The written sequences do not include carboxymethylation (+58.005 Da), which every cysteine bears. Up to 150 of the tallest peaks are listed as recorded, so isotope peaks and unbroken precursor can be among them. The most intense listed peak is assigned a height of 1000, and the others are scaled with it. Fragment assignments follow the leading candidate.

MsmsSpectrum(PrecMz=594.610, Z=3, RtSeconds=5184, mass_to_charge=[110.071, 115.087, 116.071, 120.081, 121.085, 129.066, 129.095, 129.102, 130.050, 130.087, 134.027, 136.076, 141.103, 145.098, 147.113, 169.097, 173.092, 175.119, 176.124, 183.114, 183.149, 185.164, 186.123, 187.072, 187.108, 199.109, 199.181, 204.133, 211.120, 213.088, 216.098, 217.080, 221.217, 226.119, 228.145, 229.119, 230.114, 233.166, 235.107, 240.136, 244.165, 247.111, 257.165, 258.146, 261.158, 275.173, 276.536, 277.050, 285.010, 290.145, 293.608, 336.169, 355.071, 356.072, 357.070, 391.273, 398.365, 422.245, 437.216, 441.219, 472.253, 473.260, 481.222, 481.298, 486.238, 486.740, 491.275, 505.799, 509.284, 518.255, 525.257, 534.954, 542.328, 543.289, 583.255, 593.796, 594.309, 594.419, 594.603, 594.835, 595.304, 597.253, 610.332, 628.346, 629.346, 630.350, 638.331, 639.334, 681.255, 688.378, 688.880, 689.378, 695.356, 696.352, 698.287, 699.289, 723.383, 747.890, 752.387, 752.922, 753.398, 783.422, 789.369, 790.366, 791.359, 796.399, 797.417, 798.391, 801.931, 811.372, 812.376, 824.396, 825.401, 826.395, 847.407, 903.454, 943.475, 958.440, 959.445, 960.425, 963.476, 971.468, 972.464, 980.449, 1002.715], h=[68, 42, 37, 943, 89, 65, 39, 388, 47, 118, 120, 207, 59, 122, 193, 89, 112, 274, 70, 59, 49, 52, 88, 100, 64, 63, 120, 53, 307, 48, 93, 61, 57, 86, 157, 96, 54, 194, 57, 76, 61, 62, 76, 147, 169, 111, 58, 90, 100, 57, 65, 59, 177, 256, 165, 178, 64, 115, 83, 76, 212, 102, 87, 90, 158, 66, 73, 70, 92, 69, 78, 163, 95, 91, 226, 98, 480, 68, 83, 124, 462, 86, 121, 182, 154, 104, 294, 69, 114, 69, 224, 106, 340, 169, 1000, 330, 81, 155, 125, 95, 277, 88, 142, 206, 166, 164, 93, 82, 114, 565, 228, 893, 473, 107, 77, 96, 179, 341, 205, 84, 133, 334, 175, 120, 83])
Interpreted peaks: 147.113 -> y1, 275.173 -> y2, 583.255 -> y4, 698.287 -> y5, 811.372 -> y6, 958.440 -> y7, 228.145 -> b2, 422.245 -> b4, 509.284 -> b5, 638.331 -> b6, 695.356 -> b7, 824.396 -> b8, 971.468 -> b9, 486.238 -> b9^2, 129.102 -> y1-H2O, 130.087 -> y1-NH3, 257.165 -> y2-H2O, 258.146 -> y2-NH3, 681.255 -> y5-NH3, 211.120 -> b2-NH3, 491.275 -> b5-H2O, 610.332 -> a6, 796.399 -> a8, 943.475 -> a9, 187.072 -> int EG, 229.119 -> int ID, 277.050 -> int DC, 597.253 -> int PPSEGE, 120.081 -> imm. F, 121.085 -> imm. F M+1, 486.740 -> b9^2 M+1, 639.334 -> b6 M+1, 699.289 -> y5 M+1, 812.376 -> y6 M+1, 825.401 -> b8 M+1, 959.445 -> y7 M+1, 972.464 -> b9 M+1
Interpretation: ARPPSEGEFIDCFQK [99%]
Mods: only the fixed ones | Theoretical neutral mass: 1780.8090 Da | Intensity explained: 49% | Organism: Homo sapiens | Neutral mass: 1780.808 Da | Order not fixed by the main ion series: A1-R2, C12-F13

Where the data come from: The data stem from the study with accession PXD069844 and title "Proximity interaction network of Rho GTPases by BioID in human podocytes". Species: Homo sapiens. Sample details: material: immortalized podocytes, streptavidin pulldown; treatment: BioID bait Cdc42; genotype: wild type. Proteolysis was carried out with trypsin. Mass spectrometer used: Orbitrap Fusion.